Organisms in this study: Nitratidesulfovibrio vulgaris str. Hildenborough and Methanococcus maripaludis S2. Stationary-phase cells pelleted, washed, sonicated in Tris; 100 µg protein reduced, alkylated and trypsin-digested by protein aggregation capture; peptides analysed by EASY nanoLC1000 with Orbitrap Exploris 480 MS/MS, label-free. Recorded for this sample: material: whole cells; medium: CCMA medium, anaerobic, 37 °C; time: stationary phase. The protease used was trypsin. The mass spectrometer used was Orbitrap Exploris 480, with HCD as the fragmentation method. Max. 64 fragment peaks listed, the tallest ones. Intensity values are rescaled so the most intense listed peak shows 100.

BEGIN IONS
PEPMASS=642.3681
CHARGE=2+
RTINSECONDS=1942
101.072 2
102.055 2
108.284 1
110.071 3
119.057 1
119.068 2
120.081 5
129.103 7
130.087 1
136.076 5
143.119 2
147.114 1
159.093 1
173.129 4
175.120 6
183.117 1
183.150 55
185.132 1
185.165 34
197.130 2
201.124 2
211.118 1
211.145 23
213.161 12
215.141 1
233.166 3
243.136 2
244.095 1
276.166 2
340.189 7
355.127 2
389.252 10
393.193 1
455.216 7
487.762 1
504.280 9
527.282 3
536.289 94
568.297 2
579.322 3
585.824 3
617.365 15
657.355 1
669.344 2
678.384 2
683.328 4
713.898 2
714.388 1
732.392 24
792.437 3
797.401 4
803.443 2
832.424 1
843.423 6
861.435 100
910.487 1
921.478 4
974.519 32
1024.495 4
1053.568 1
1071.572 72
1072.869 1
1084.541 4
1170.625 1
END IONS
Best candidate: IVPIEDLDLTR
Certainty: 99%
Share of listed intensity explained: 86%
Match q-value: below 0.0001
From protein: Transcriptional regulator, LysR Family Member (MMP1712, Q6LWJ7)
Location: 260-270
Measured neutral mass: 1282.722 Da
Residues the ladder does not order: none
Explained peaks: 175.120: y1 | 276.166: y2 | 389.252: y3 | 504.280: y4 | 617.365: y5 | 732.392: y6 | 861.435: y7 | 974.519: y8 | 487.762: y8++ | 1071.572: y9 | 536.289: y9++ | 585.824: y10++ | 213.161: b2 | 843.423: y7-H2O | 1053.568: y9-H2O | 527.282: y9-H2O++ | 185.165: a2 | 183.150: int(PI-CO) | 197.130: int(VP) | 211.145: int(PI) | 215.141: int(LT) | 243.136: int(IE) | 340.189: int(PIE) | 455.216: int(PIED) | 568.297: int(PIEDL) | 683.328: int(PIEDLD) | 102.055: imm. E